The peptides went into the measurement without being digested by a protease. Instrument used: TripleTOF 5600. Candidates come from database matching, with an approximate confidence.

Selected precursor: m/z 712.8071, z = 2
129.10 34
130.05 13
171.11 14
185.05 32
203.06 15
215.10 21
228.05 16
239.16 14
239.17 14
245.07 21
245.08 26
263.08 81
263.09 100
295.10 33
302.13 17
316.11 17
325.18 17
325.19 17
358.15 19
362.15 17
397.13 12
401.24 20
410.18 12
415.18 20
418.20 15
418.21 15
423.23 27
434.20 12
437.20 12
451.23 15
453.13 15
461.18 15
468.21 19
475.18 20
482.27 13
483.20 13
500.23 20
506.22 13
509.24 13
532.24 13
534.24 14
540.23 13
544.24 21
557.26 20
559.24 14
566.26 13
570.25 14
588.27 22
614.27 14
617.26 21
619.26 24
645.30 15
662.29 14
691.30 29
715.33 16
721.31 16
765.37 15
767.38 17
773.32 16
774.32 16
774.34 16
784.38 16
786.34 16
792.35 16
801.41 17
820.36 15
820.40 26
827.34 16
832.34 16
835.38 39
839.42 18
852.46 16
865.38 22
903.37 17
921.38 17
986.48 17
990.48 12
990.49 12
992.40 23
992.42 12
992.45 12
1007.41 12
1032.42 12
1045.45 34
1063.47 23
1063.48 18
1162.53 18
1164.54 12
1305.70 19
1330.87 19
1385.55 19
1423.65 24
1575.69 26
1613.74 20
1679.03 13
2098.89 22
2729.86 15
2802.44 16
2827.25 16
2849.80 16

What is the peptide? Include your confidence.
ADLEDFTEAAVDE - almost certain

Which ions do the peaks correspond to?
y2+ 263.09; b10-H2O+ 1045.45; b6+ 691.30; y2-H2O+ 245.08; b10+ 1063.47; b5+ 544.24; y4-H2O+ 415.18; b11+ 1162.53; y3+ 362.15; b8+ 921.38; b8-H2O+ 903.37; b7+ 792.35; b7-H2O+ 774.34; b9+ 992.42

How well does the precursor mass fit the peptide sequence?
Computed m/z 712.8068, giving +0.4 ppm error.

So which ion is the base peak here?
m/z 263.09 = y2+; the last 2 residues (DE), charge 1+.

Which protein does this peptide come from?
Amyloid beta precursor like protein 2 (APLP2, Q06481), residues 244 to 256.

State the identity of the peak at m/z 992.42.
The peak at m/z 992.42 belongs to b9+, i.e. the first 9 residues (ADLEDFTEA), charge 1+.